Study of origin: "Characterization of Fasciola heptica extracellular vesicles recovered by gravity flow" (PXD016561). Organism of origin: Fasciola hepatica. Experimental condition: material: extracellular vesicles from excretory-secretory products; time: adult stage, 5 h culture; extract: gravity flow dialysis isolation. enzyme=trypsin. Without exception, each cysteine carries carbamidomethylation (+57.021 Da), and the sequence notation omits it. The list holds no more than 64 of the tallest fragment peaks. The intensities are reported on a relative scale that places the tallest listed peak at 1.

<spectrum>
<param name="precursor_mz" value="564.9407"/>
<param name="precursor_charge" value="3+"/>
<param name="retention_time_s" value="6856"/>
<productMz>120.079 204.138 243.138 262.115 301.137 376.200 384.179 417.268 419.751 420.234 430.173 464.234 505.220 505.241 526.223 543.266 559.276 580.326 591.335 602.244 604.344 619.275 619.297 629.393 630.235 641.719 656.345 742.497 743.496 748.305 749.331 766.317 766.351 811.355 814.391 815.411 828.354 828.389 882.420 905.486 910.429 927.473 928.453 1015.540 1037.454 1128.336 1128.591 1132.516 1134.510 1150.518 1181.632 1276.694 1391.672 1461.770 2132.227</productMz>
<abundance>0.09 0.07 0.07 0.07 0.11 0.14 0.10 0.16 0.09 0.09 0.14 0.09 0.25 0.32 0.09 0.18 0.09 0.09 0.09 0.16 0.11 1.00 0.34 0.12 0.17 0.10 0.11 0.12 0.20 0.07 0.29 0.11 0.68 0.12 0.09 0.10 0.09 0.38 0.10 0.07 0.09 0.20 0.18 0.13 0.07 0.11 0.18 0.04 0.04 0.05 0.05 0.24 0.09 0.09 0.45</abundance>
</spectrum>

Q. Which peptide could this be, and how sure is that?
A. {"WNEILGDVFNENSR": "high, 90%"}

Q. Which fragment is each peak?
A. y5 = 619.275, y6 = 766.351, b7 = 828.389, y4 = 505.241, y6-NH3 = 749.331, b8 = 927.473, b4 = 543.266, y5-NH3 = 602.244, y3 = 376.200, b3 = 430.173, b7-NH3 = 811.355, y5-H2O++ = 301.137, b5 = 656.345, immonium F = 120.079, b4-NH3 = 526.223, b8-NH3 = 910.429, y9 = 1037.454, y10-H2O = 1132.516

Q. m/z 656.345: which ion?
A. m/z 656.345 is identified as b5, representing the first 5 residues (WNEIL), charge 1+.